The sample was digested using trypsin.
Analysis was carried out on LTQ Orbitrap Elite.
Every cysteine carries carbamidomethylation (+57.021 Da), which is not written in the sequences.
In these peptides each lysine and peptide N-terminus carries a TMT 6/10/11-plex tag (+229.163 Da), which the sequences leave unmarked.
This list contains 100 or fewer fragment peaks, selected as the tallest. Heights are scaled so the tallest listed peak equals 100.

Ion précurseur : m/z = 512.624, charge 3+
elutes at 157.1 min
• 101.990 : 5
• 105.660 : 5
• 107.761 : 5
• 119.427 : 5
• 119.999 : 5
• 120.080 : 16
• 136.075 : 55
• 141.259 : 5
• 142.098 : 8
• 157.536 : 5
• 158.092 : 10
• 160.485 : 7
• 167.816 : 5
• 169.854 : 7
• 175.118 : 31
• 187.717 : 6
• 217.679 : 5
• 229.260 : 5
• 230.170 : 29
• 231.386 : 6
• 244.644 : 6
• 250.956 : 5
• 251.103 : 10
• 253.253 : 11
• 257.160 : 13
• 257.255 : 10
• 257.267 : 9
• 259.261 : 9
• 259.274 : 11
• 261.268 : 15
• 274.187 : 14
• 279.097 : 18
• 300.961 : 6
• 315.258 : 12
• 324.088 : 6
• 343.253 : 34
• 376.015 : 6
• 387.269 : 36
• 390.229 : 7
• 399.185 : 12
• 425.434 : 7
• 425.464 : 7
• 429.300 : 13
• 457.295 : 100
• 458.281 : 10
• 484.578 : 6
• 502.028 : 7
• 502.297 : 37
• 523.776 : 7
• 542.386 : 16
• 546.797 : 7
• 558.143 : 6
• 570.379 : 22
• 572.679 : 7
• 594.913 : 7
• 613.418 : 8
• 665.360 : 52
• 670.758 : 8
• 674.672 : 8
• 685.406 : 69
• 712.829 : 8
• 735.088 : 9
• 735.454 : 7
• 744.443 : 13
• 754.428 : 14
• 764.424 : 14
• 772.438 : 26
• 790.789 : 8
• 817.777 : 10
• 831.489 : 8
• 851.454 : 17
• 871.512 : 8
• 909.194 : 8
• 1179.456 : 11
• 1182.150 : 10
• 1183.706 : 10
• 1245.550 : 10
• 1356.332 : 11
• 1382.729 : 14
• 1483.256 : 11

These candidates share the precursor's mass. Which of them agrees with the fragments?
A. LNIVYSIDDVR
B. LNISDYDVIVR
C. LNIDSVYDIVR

LNIDSVYDIVR, candidate C.

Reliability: high
Annotation:
| m/z | ion |
|---|---|
| 175.118 | y1 |
| 274.187 | y2 |
| 387.269 | y3 |
| 502.297 | y4 |
| 665.360 | y5 |
| 764.424 | y6 |
| 851.454 | y7 |
| 343.253 | b1 |
| 457.295 | b2 |
| 570.379 | b3 |
| 685.406 | b4 |
| 772.438 | b5 |
| 871.512 | b6 |
| 158.092 | y1-NH3 |
| 257.160 | y2-NH3 |
| 754.428 | b5-H2O |
| 315.258 | a1 |
| 429.300 | a2 |
| 542.386 | a3 |
| 744.443 | a5 |
| 251.103 | internal YD-CO |
| 279.097 | internal YD |
| 136.075 | imm. Y |
| 230.170 | tag ion |